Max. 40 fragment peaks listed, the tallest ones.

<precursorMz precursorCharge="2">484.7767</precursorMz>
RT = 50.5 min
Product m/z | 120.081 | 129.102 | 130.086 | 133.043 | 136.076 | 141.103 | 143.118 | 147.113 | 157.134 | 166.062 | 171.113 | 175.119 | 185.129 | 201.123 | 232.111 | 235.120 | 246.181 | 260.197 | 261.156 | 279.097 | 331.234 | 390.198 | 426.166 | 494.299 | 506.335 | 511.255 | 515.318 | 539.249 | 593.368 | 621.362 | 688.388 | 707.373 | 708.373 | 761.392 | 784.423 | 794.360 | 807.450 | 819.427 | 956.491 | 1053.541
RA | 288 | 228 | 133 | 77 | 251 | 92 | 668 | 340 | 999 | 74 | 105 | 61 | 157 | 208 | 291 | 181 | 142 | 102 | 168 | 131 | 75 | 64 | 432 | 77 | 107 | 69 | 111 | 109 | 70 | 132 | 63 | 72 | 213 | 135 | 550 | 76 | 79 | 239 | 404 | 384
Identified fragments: imm. F = 120.081, y1-H2O = 129.102, y1-NH3 = 130.086, imm. Y = 136.076, y1 = 147.113, a2 = 157.134, b2 = 185.129, y2 = 246.181, int. YDF = 426.166, y4 = 506.335, int. IYDF = 539.249, y5 = 621.362, y6 = 784.423
Possible sequences:
- AIYDFIVK | 99%
Modifications: none
Monoisotopic mass: 967.5379 Da
Error: +1.0 ppm
Share of listed intensity explained: 47%
Cleavages seen: 5 of 7
Source protein: Netrin-4 (NTN4, Q9HB63)
Species: Homo sapiens
Observed mass: 967.539 Da
Peptide ends: one end was not made by the enzyme

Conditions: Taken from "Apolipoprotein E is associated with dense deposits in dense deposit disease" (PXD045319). The analysed material came from Homo sapiens. Sample conditions: material: laser-microdissected glomeruli (FFPE kidney biopsy). Digestion enzyme: trypsin.